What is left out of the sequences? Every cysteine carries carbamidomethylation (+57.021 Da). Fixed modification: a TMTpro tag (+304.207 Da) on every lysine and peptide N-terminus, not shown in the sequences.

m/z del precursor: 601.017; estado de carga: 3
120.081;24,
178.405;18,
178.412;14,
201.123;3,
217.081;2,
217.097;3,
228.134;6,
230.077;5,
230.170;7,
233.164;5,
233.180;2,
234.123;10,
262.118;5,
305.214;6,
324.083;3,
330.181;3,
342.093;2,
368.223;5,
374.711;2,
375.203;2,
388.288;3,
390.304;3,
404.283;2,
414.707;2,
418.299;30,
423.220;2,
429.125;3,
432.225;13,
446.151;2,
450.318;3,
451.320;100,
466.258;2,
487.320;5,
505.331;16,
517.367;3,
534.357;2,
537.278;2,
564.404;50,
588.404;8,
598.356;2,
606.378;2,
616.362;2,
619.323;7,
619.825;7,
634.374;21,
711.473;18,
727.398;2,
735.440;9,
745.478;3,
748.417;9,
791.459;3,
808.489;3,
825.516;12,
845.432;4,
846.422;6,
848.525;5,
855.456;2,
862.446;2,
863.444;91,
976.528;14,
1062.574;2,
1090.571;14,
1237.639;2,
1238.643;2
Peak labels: 451.32: y1 | 564.40: y2 | 711.47: y3 | 825.52: y4 | 418.30: b1 | 505.33: b2 | 634.37: b3 | 748.42: b4 | 863.44: b5 | 976.53: b6 | 1090.57: b7 | 1237.64: b8 | 808.49: y4-NH3 | 487.32: b2-H2O | 616.36: b3-H2O | 845.43: b5-H2O | 846.42: b5-NH3 | 390.30: a1 | 606.38: a3 | 1062.57: a7 | 217.08: SE internal | 228.13: LN internal | 230.08: ND internal | 234.12: NF-CO internal | 262.12: NF internal | 375.20: LNF internal | 446.15: SEND internal | 120.08: imm(F) | 305.21: whole tag | 1238.64: b8 13C
Proposed peptide: LSENDLNFIK 99%
PTMs: only the fixed ones
Theoretical neutral mass: 1800.0278 Da
Share of listed intensity explained: 75%
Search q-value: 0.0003
Protein match: Elongation factor 2 (EEF2, P13639)
Species: Homo sapiens
Order taken from the database: none

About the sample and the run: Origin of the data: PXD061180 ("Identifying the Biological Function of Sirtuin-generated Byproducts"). Material from Homo sapiens was analysed. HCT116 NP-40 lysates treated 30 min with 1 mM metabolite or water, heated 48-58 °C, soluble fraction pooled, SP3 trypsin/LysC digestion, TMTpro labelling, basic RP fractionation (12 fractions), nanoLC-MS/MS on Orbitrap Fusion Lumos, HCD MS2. Recorded for this sample: strain: HCT116; material: cell lysate; extract: soluble fraction after 48-58 °C heat gradient; multiplexed treatments: water control, O-acetyl-ADP-ribose, ADP-ribose, nicotinamide, NAD, AMP (1 mM each). The digestion used trypsin. The mass spectrometer used was Orbitrap Fusion Lumos, with HCD as the fragmentation method.